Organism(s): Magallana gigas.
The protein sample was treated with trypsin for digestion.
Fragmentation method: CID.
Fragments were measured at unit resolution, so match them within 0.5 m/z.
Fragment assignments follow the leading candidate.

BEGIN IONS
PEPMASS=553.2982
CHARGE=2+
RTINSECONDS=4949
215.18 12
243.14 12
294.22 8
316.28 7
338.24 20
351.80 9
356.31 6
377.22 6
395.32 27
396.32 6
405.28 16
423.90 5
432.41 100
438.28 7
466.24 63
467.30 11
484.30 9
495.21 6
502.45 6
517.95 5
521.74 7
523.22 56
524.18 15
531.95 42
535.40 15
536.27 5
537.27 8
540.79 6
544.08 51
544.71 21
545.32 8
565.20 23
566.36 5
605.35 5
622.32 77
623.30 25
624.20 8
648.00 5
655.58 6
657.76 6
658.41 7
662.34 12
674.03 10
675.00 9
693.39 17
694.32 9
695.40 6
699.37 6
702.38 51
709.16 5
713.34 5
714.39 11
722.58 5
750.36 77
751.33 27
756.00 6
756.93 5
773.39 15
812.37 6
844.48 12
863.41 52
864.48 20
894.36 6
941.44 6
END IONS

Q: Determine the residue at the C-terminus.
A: Lysine, i.e. K.

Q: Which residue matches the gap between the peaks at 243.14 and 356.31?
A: It works out to 113.17, which fits leucine or isoleucine (L/I) (residue mass 113.08).

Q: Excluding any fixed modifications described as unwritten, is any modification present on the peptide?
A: No, there is none to report.

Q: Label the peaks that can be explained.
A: 294.22 (y2), 523.22 (y4), 622.32 (y5), 693.39 (y6), 750.36 (y7), 863.41 (y8), 432.41 (y8^2), 243.14 (b2), 356.31 (b3), 484.30 (b5), 812.37 (b8), 605.35 (y5-NH3), 338.24 (b3-H2O), 395.32 (b4-H2O), 466.24 (b5-H2O), 941.44 (b9-H2O), 215.18 (a2), 544.08 (p-H2O^2), 396.32 (b4-H2O isotope), 467.30 (b5-H2O isotope), 524.18 (y4 isotope), 623.30 (y5 isotope), 694.32 (y6 isotope), 751.33 (y7 isotope), 864.48 (y8 isotope)

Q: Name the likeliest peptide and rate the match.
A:
* EILGAVNDFK, 0.99

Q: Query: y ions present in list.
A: y2, y4, y5, y6, y7 and y8.

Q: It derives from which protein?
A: Phospholipid scramblase (A0A8W8LBV4), residues 208 to 217; the same sequence is also encoded elsewhere (other genes: 5).